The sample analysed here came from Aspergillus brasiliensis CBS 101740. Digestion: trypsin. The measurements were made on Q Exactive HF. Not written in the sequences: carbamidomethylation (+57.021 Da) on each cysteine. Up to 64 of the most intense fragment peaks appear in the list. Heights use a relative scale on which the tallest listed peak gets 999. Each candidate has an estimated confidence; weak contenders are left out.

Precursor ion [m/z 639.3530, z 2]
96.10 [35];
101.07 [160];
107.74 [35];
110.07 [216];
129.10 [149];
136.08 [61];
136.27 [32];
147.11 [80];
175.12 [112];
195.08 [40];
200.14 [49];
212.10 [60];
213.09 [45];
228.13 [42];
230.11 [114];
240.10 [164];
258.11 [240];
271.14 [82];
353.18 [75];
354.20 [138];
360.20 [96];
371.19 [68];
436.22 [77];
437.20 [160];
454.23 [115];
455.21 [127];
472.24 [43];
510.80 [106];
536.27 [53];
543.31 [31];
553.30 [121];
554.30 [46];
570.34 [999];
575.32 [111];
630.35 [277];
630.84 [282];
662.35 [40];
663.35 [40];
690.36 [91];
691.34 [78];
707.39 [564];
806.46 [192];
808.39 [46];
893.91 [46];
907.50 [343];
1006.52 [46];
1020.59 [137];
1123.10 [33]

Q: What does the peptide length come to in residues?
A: A total of 12 residues.

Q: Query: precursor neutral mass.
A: With 1.00728 as the proton mass, (m/z − 1.00728) × 2 = 1276.691 Da.

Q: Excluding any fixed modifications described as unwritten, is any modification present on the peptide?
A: The answer is no.

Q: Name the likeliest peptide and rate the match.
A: QEITVHPIGGAR
Estimated confidence: almost certain, 99%

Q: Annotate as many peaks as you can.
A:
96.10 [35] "?";
101.07 [160] "a1";
107.74 [35] "?";
110.07 [216] "imm. H";
129.10 [149] "?";
136.08 [61] "?";
136.27 [32] "?";
147.11 [80] "?";
175.12 [112] "y1";
195.08 [40] "?";
200.14 [49] "?";
212.10 [60] "?";
213.09 [45] "?";
228.13 [42] "IGG internal";
230.11 [114] "a2";
240.10 [164] "b2-H2O";
258.11 [240] "b2";
271.14 [82] "?";
353.18 [75] "b3-H2O";
354.20 [138] "y7(2+)";
360.20 [96] "y4";
371.19 [68] "b3";
436.22 [77] "?";
437.20 [160] "?";
454.23 [115] "b4-H2O";
455.21 [127] "b4-NH3";
472.24 [43] "b4";
510.80 [106] "y10(2+)";
536.27 [53] "?";
543.31 [31] "?";
553.30 [121] "b5-H2O";
554.30 [46] "?";
570.34 [999] "y6";
575.32 [111] "y11(2+)";
630.35 [277] "p-H2O(2+)";
630.84 [282] "p-NH3(2+)";
662.35 [40] "?";
663.35 [40] "?";
690.36 [91] "b6-H2O";
691.34 [78] "b6-NH3";
707.39 [564] "y7";
806.46 [192] "y8";
808.39 [46] "?";
893.91 [46] "?";
907.50 [343] "y9";
1006.52 [46] "?";
1020.59 [137] "y10";
1123.10 [33] "?"

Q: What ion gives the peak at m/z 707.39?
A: That's y7 at m/z 707.39, in other words the last 7 residues (HPIGGAR), charge 1+.

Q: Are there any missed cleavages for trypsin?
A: No.